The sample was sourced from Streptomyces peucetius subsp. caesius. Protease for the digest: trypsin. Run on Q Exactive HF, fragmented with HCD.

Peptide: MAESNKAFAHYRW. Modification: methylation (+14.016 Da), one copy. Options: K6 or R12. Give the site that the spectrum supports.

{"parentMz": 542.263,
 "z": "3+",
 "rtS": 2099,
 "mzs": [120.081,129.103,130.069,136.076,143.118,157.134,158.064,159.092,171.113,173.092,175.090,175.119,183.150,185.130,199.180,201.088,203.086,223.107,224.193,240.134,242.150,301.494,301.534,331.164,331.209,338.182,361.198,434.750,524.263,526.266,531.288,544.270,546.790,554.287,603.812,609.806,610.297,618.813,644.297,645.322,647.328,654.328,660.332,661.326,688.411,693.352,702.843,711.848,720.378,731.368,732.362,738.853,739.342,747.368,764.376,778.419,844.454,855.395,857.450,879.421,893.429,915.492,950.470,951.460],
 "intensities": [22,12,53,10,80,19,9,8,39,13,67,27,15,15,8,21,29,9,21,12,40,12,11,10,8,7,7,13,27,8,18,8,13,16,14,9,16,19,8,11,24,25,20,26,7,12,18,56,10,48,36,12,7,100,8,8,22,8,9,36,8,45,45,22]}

The modification is located at K6, i.e. MAESNK[+14.0157]AFAHYRW. Looking at y5+ at 732.362, y6+ at 879.421 and y7+ at 950.470, the match is with K6, not with R12.

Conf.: probable, 90%
Fragment ions: 120.081 (immonium F), 136.076 (immonium Y), 159.092 (immonium W), 173.092 (internal-AE-CO), 175.090 (a2+), 201.088 (internal-AE), 203.086 (b2+), 331.164 (y4++), 361.198 (y2+), 524.263 (y3+), 546.790 (y8++), 603.812 (y9++), 644.297 (y4-NH3+), 647.328 (y10++), 661.326 (y4+), 702.843 (y11-H2O++), 711.848 (y11++), 732.362 (y5+), 738.853 (y12-NH3++), 747.368 (y12++), 879.421 (y6+), 893.429 (b8+), 950.470 (y7+)